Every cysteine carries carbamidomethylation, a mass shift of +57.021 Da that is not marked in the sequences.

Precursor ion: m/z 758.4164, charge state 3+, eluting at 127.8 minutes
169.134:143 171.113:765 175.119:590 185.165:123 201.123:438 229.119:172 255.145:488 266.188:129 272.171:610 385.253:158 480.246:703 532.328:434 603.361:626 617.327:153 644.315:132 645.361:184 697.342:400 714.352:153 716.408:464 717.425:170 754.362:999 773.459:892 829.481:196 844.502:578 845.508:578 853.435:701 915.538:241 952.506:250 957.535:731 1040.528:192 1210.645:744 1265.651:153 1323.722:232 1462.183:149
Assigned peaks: [(175.119, "y1"), (272.171, "y2"), (385.253, "y3"), (532.328, "y4"), (603.361, "y5"), (773.459, "y7"), (844.502, "y8"), (915.538, "y9"), (171.113, "b2"), (716.408, "b7"), (255.145, "y2-NH3"), (480.246, "int PPVGE"), (845.508, "y8+i")]
Candidate: AVVGFELPPVGEYAAGLAFLPR [probable, 90%]
Modifications: none
Chemical formula: C109H165N25O28
Precursor mass error: +0.8 ppm
Explained intensity: 52%
Bonds covered: 10 of 21
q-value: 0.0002

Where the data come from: The sample comes from Microbacterium sp. Sample details: strain: HG3. Digestion of the proteins employed trypsin. Acquisition instrument: Q Exactive HF.